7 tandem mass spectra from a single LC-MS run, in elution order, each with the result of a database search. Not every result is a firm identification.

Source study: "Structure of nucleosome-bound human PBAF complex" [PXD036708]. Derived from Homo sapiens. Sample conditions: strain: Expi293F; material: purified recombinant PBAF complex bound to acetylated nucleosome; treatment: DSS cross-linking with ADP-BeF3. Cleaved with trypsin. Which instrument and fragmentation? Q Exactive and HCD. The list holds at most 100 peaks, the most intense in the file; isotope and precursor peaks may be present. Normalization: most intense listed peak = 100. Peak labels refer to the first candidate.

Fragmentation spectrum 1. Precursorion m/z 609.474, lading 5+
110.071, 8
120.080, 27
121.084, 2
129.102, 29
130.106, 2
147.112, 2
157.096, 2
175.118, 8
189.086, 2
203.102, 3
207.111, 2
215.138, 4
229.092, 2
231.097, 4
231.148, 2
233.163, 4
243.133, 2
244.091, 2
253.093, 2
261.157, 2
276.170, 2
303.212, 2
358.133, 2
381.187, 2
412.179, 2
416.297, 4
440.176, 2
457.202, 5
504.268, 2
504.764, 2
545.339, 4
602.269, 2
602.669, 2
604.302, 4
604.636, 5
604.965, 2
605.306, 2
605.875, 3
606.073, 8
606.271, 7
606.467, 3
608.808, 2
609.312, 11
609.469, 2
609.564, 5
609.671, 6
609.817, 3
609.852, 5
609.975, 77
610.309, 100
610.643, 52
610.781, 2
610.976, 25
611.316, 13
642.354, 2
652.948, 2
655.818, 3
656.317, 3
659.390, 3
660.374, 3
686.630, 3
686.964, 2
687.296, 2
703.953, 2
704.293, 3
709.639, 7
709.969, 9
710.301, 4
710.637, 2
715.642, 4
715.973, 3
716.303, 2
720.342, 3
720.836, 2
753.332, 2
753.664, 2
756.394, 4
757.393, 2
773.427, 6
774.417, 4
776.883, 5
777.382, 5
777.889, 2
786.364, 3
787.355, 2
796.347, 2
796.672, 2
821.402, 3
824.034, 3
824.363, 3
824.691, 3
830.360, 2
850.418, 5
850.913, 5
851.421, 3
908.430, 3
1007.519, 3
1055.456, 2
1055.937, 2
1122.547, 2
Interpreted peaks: nothing assigned
Putative IDs: unassigned
Neutral mass: 3042.334 Da

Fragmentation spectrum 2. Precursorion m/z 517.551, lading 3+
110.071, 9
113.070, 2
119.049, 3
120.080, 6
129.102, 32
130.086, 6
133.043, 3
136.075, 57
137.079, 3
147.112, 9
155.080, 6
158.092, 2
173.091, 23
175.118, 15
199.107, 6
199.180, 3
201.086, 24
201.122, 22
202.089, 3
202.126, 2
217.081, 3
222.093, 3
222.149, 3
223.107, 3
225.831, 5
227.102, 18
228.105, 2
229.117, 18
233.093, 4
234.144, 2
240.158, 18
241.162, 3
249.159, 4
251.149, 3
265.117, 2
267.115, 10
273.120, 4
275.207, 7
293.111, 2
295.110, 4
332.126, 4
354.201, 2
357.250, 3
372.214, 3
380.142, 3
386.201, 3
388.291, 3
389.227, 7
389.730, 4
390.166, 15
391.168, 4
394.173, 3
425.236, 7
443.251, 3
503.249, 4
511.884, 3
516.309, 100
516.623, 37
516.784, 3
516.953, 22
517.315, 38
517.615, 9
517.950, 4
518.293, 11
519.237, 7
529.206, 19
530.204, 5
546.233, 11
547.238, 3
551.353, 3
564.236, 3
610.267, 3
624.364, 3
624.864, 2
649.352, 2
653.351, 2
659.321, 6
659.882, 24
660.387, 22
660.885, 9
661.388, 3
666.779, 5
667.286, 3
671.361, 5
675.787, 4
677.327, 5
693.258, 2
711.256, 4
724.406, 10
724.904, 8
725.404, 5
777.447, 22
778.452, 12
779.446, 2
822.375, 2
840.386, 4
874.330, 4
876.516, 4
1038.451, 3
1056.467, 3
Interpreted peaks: 147.112 y1 +K, 234.144 y2 +S, 394.173 y3 +C[Carbamidomethyl], 564.236 y5 +ST[Dehydrated], 677.327 y6 +L, 840.386 y7 +Y, 1056.467 y9 +SE, 610.267 y10^2 +Y, 675.787 y11^2 +M, 201.086 b2 +AE, 332.126 b3 +M, 711.256 b6 +YSE, 874.330 b7 +Y, 129.102 y1-H2O, 130.086 y1-NH3, 546.233 y5-H2O, 659.321 y6-H2O, 822.375 y7-H2O, 1038.451 y9-H2O, 666.779 y11-H2O^2, 693.258 b6-H2O, 173.091 a2, 511.884 prec-NH3^3, 380.142 internal YSE, 133.043 Imm-C(cam), 136.075 Imm-Y, 137.079 Imm-Y 13C, 202.089 b2 13C, 547.238 y5-H2O 13C, 667.286 y11-H2O^2 13C
Putative IDs:
1. AEMYSEYLST[Dehydrated]C[Carbamidomethyl]SK: uncertain
2. AEMYSEYLS[Dehydrated]TC[Carbamidomethyl]SK: uncertain
Too few site-determining ions to place the modification firmly.
Neutral mass: 1549.631 Da

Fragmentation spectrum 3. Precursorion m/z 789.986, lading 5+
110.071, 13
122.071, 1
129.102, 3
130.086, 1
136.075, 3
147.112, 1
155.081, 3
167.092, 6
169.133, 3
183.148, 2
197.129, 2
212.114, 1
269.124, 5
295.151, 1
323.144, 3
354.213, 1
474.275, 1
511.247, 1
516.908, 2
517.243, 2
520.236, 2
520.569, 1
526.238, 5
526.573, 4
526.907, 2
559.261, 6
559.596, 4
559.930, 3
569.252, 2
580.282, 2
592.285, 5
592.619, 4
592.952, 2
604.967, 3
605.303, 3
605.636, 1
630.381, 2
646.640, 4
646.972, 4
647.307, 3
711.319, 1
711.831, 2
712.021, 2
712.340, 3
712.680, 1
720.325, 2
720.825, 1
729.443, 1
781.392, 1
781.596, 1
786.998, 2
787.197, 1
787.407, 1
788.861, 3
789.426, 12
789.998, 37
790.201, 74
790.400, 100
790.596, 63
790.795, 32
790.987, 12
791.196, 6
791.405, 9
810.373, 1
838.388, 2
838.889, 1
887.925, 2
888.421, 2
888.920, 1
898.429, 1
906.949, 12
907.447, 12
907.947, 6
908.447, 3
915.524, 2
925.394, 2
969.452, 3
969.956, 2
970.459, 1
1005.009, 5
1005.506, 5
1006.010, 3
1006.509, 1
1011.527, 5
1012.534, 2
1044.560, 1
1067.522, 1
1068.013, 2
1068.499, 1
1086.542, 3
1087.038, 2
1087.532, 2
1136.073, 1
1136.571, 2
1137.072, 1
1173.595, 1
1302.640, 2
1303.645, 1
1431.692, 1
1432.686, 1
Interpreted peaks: 147.112 y1 +K, 474.275 y4 +PVM, 630.381 y5 +R, 729.443 y6 +V, 915.524 y7 +W, 1044.560 y8 +E, 1173.595 y9 +E, 1302.640 y10 +E, 1431.692 y11 +E, 906.949 y15^2, 604.967 y15^3, 1005.009 y17^2 +PV, 1086.542 y18^2 +Y, 1136.073 y19^2 +V, 323.144 b2 +H[Carbamidomethyl]Q, 580.282 b5 +GTV, 810.373 b7 +TE, 925.394 b8 +D, 720.325 b13^2, 526.238 b14^3 +H, 838.388 b15^2 +V, 559.261 b15^3, 887.925 b16^2 +V, 592.285 b16^3, 969.452 b17^2 +Y, 646.640 b17^3, 1067.522 b19^2 +PV, 712.021 b19^3, 129.102 y1-H2O, 130.086 y1-NH3, 898.429 y15-NH3^2, 711.319 b13-H2O^2, 167.092 a1, 295.151 a2, 155.081 internal PG, 169.133 internal PV-CO, 197.129 internal PV, 269.124 internal PGN, 511.247 internal PGNLE, 110.071 Imm-H, 136.075 Imm-Y, 526.573 b14^3 13C, 526.907 b14^3 13C2, 559.596 b15^3 13C, 559.930 b15^3 13C2, 592.619 b16^3 13C, 592.952 b16^3 13C2, 605.303 y15^3 13C, 605.636 y15^3 13C2, 646.972 b17^3 13C, 647.307 b17^3 13C2, 720.825 b13^2 13C, 838.889 b15^2 13C, 888.421 b16^2 13C, 888.920 b16^2 13C2, 907.447 y15^2 13C, 907.947 y15^2 13C2, 908.447 y15^2 13C3, 969.956 b17^2 13C, 970.459 b17^2 13C2, 1005.506 y17^2 13C, 1006.010 y17^2 13C2, 1006.509 y17^2 13C3, 1087.038 y18^2 13C, 1087.532 y18^2 13C2, 1136.571 y19^2 13C, 1137.072 y19^2 13C2, 1303.645 y10 13C, 1432.686 y11 13C
Putative IDs:
1. H[Carbamidomethyl]QGTVTEDKNNASHVVYPVPGNLEEEEWVRPVMK: uncertain
2. [Carbamidomethyl]-HQGTVTEDKNNASHVVYPVPGNLEEEEWVRPVMK: outside chance
Too few site-determining ions to place the modification firmly.
Neutral mass: 3944.894 Da

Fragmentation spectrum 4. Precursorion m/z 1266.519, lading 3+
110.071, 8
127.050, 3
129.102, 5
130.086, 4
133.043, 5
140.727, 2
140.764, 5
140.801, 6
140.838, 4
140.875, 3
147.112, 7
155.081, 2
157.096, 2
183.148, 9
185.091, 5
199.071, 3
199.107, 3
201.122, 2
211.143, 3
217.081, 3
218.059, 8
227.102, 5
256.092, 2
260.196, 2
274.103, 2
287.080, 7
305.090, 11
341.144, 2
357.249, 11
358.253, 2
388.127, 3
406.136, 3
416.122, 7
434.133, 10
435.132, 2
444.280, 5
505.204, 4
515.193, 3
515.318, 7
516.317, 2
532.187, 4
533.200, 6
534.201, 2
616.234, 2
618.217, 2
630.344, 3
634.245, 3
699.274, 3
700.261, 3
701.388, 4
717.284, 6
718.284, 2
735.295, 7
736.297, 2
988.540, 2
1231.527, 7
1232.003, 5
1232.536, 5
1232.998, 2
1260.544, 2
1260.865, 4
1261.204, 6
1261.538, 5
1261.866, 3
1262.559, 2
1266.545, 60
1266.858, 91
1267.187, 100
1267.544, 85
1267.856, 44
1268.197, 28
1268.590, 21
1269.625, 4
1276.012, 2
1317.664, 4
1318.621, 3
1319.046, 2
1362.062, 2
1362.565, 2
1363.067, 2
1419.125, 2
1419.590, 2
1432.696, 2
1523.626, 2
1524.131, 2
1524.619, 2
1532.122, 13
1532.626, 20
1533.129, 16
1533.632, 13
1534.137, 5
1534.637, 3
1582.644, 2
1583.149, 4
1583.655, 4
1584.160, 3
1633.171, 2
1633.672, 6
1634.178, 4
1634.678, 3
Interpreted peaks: 147.112 y1 +K, 260.196 y2 +I, 357.249 y3 +P, 444.280 y4 +S, 515.318 y5 +A, 630.344 y6 +D, 701.388 y7 +A, 988.540 y10 +SSI, 1317.664 y13 +SNQ, 1432.696 y14 +N[Deamidated], 1231.527 y23^2, 1532.122 y29^2, 1582.644 y30^2 +T, 1633.171 y31^2 +T, 218.059 b2 +C[Carbamidomethyl]G, 305.090 b3 +S, 434.133 b4 +E, 533.200 b5 +V, 634.245 b6 +T, 735.295 b7 +T, 129.102 y1-H2O, 130.086 y1-NH3, 287.080 b3-H2O, 416.122 b4-H2O, 515.193 b5-H2O, 616.234 b6-H2O, 717.284 b7-H2O, 133.043 a1, 406.136 a4, 505.204 a5, 155.081 internal PG, 157.096 internal SP-CO, 183.148 internal PI-CO, 185.091 internal SP, 199.071 internal SE-H2O, 199.107 internal TP, 201.122 internal VT, 211.143 internal PI, 217.081 internal SE, 227.102 internal PE, 256.092 internal GSE-H2O, 274.103 internal GSE, 341.144 internal PEN, 435.132 internal GMMD, 532.187 internal PGMMD, 110.071 Imm-H, 358.253 y3 13C, 516.317 y5 13C, 534.201 b5 13C, 718.284 b7-H2O 13C, 736.297 b7 13C, 1532.626 y29^2 13C, 1533.129 y29^2 13C2, 1533.632 y29^2 13C3, 1583.149 y30^2 13C, 1583.655 y30^2 13C2, 1584.160 y30^2 13C3, 1633.672 y31^2 13C, 1634.178 y31^2 13C2, 1634.678 y31^2 13C3
Putative IDs:
1. C[Carbamidomethyl]GSEVTTPENSSSPGMMDMHDDN[Deamidated]SNQSSIADASPIK: favoured
2. C[Carbamidomethyl]GSEVTTPEN[Deamidated]SSSPGMMDMHDDNSNQSSIADASPIK: outside chance
Too few site-determining ions to place the modification firmly.
Neutral mass: 3796.535 Da

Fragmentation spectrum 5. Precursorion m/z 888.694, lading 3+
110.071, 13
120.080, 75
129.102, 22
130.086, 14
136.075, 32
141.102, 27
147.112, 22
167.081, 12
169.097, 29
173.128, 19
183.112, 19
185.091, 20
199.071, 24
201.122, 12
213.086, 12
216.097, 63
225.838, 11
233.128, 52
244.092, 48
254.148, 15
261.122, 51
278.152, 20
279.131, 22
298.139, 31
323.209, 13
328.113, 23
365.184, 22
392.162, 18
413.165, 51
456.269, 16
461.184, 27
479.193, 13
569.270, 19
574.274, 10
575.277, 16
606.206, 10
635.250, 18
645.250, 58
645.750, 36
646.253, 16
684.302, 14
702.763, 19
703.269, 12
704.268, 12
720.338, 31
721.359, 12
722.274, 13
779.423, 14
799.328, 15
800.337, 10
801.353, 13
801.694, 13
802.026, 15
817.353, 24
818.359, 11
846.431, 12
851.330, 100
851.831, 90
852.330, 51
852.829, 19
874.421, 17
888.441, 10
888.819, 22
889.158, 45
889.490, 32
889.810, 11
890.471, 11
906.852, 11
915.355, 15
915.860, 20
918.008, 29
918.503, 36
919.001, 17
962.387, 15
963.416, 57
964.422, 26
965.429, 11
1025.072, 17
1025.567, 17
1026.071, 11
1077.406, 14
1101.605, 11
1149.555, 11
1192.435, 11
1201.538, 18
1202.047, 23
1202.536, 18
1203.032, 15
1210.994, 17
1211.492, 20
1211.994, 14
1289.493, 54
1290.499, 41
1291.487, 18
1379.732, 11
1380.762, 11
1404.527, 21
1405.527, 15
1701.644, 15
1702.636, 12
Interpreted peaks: 147.112 y1 +K, 278.152 y2 +M, 365.184 y3 +S, 569.270 y5 +GF, 684.302 y6 +D, 799.328 y7 +D, 962.387 y8 +Y, 1077.406 y9 +D, 1192.435 y10 +D, 1289.493 y11 +P, 645.250 y11^2, 1404.527 y12 +D, 702.763 y12^2, 1701.644 y15 +PAE, 851.330 y15^2, 915.355 y16^2 +Q, 1210.994 y21^2, 244.092 b2 +[Carbamidomethyl]-GE, 635.250 b5 +PYM, 722.274 b6 +S, 963.416 b8 +IQ, 129.102 y1-H2O, 130.086 y1-NH3, 261.122 y2-NH3, 906.852 y16-NH3^2, 817.353 b7-H2O, 216.097 a2, 141.102 internal PA-CO, 169.097 internal PA, 173.128 internal SI-CO, 183.112 internal SI-H2O, 185.091 internal DP-CO, 201.122 internal SI, 213.086 internal DP, 298.139 internal PAE, 328.113 internal DPD, 392.162 internal PYM, 413.165 internal PAED, 479.193 internal PYMS, 606.206 internal PDDYD, 720.338 internal PYMSIQ, 120.080 Imm-F, 136.075 Imm-Y, 645.750 y11^2 13C, 646.253 y11^2 13C2, 703.269 y12^2 13C, 800.337 y7 13C, 818.359 b7-H2O 13C, 851.831 y15^2 13C, 852.330 y15^2 13C2, 852.829 y15^2 13C3, 915.860 y16^2 13C, 964.422 b8 13C, 965.429 b8 13C2, 1211.492 y21^2 13C, 1211.994 y21^2 13C2, 1290.499 y11 13C, 1405.527 y12 13C, 1702.636 y15 13C
Putative IDs:
1. [Carbamidomethyl]-GEPYMSIQPAEDPDDYDDGFSMK: uncertain
2. GE[Carbamidomethyl]PYMSIQPAEDPDDYDDGFSMK: outside chance
Too few site-determining ions to place the modification firmly.
Neutral mass: 2663.060 Da

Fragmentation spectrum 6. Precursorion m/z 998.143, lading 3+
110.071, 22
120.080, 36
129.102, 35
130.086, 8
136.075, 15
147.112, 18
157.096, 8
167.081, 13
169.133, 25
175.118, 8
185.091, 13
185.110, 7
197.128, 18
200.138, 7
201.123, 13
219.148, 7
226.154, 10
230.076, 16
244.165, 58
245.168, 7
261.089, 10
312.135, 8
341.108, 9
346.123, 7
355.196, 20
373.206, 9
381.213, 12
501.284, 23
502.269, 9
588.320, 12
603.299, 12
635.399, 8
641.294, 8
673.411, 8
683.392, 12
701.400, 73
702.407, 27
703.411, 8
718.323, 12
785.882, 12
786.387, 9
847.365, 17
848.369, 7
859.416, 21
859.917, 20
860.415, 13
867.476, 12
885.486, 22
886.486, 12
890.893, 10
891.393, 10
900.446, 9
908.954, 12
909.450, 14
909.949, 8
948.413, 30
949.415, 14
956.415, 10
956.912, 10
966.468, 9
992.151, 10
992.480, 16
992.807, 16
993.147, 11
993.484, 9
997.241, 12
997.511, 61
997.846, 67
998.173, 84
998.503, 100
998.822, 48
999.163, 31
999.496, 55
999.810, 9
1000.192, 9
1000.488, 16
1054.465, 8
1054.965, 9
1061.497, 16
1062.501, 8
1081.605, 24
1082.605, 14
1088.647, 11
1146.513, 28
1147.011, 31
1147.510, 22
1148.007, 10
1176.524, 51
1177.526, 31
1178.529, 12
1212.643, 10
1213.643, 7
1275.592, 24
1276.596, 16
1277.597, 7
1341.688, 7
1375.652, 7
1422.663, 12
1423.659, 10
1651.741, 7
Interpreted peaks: 147.112 y1 +K, 244.165 y2 +P, 373.206 y3 +E, 603.299 y5 +TE, 718.323 y6 +D, 847.365 y7 +E, 948.413 y8 +T, 1061.497 y9 +L, 1176.524 y10 +D, 1275.592 y11 +V, 1422.663 y12 +F, 1651.741 y14 +NN[Deamidated], 890.893 y15^2 +E, 956.415 y16^2 +M, 1054.465 y18^2 +PV, 1146.513 y20^2 +PS, 200.138 b2 +KA, 501.284 b5 +MGI, 588.320 b6 +S, 701.400 b7 +I, 885.486 b9 +PS, 1081.605 b11 +PV, 1212.643 b12 +M, 1341.688 b13 +E, 785.882 b15^2 +NN[Deamidated], 859.416 b16^2 +F, 908.954 b17^2 +V, 966.468 b18^2 +D, 129.102 y1-H2O, 130.086 y1-NH3, 226.154 y2-H2O, 355.196 y3-H2O, 683.392 b7-H2O, 867.476 b9-H2O, 900.446 b17-NH3^2, 157.096 internal PS-CO, 167.081 internal PS-H2O, 169.133 internal PV-CO, 185.091 internal PS, 197.128 internal PV, 201.123 internal IS, 230.076 internal NN[Deamidated], 261.089 internal ME, 346.123 internal TED, 381.213 internal PSPV, 641.294 internal PSPVME, 120.080 Imm-F, 245.168 y2 13C, 702.407 b7 13C, 703.411 b7 13C2, 786.387 b15^2 13C, 848.369 y7 13C, 859.917 b16^2 13C, 860.415 b16^2 13C2, 886.486 b9 13C, 891.393 y15^2 13C, 909.450 b17^2 13C, 909.949 b17^2 13C2, 949.415 y8 13C, 956.912 y16^2 13C, 1054.965 y18^2 13C, 1062.501 y9 13C, 1082.605 b11 13C, 1147.011 y20^2 13C, 1147.510 y20^2 13C2, 1148.007 y20^2 13C3, 1177.526 y10 13C, 1178.529 y10 13C2, 1213.643 b12 13C, 1276.596 y11 13C, 1277.597 y11 13C2, 1423.659 y12 13C
Putative IDs:
1. KAMGISIPSPVMENN[Deamidated]FVDLTEDTEEPK: uncertain
2. KAMGISIPSPVMEN[Deamidated]NFVDLTEDTEEPK: uncertain
Too few site-determining ions to place the modification firmly.
Neutral mass: 2991.407 Da

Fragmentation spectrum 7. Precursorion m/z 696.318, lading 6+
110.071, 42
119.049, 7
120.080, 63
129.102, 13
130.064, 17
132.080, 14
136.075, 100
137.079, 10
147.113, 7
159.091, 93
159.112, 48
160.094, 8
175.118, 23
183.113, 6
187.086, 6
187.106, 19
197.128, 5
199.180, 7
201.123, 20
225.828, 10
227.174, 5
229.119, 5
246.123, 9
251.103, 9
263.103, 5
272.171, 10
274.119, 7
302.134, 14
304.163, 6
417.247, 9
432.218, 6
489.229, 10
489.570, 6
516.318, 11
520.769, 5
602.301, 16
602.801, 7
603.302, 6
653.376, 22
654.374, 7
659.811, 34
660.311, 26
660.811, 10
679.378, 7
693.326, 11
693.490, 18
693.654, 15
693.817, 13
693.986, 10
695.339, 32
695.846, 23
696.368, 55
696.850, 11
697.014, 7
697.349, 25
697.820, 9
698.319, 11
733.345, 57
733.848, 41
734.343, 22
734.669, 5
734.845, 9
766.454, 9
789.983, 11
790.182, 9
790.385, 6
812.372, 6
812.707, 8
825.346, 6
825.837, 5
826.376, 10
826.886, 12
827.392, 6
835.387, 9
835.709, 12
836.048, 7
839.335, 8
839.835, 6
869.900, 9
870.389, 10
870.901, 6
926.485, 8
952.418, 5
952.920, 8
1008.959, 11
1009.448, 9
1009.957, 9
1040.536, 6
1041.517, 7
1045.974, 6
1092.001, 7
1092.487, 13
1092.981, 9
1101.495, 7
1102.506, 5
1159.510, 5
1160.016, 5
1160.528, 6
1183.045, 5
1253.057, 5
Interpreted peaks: 175.118 y1 +R, 304.163 y2 +E, 417.247 y3 +I, 516.318 y4 +V, 653.376 y5 +H, 766.454 y6 +I, 926.485 y7 +C[Carbamidomethyl], 1040.536 y8 +N, 520.769 y8^2, 602.301 y9^2 +Y, 659.811 y10^2 +D, 733.345 y11^2 +F, 489.229 y11^3, 826.376 y12^2 +W, 869.900 y13^2 +S, 187.106 b2 +SV, 302.134 b3 +D, 839.335 b15^2, 952.418 b17^2 +II, 1008.959 b18^2 +I, 1092.001 b20-H2O^2, 1092.487 b20-NH3^2, 1253.057 b23-NH3^2, 159.112 a2, 693.326 prec-H2O^6, 693.490 prec-NH3^6, 835.387 prec^5, 183.113 internal VT-H2O, 199.180 internal II-CO, 201.123 internal VT, 227.174 internal II, 229.119 internal DL, 246.123 internal SW-CO, 251.103 internal SY, 263.103 internal FD, 274.119 internal SW, 110.071 Imm-H, 120.080 Imm-F, 136.075 Imm-Y, 159.091 Imm-W, 137.079 Imm-Y 13C, 160.094 Imm-W 13C, 602.801 y9^2 13C, 603.302 y9^2 13C2, 654.374 y5 13C, 660.311 y10^2 13C, 660.811 y10^2 13C2, 693.654 prec-NH3^6 13C, 693.817 prec-NH3^6 13C2, 693.986 prec-NH3^6 13C3, 733.848 y11^2 13C, 734.343 y11^2 13C2, 734.845 y11^2 13C3, 839.835 b15^2 13C, 952.920 b17^2 13C, 1092.981 b20-NH3^2 13C
Putative IDs:
1. SVDLGEDNVTEQTNHIIIPSYASWFDYNC[Carbamidomethyl]IHVIER plus a calcium ion in place of two protons (+37.947 Da), site not determined: probable
Neutral mass: 4171.864 Da